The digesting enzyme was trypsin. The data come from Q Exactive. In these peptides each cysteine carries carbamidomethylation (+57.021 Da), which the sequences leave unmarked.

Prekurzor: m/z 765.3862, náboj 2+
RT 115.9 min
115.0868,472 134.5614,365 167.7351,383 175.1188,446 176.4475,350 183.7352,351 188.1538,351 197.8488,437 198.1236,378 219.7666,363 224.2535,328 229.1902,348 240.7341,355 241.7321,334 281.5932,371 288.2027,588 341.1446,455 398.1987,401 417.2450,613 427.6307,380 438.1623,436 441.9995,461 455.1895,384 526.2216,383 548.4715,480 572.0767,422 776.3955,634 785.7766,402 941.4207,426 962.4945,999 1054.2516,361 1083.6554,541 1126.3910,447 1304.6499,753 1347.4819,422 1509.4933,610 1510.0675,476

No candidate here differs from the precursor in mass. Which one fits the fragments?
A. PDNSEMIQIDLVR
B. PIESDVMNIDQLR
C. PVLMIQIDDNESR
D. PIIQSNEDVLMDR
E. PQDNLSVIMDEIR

Candidate E. Matched ions (b and y): 1 for A, 2 for B, 1 for C, 1 for D and 8 for E.

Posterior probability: 99%
Identified fragments:
y1	175.1188
a2	198.1236
y2	288.2027
b3	341.1446
y3	417.2450
b4-NH3	438.1623
b4	455.1895
y6	776.3955
y8	962.4945
y11	1304.6499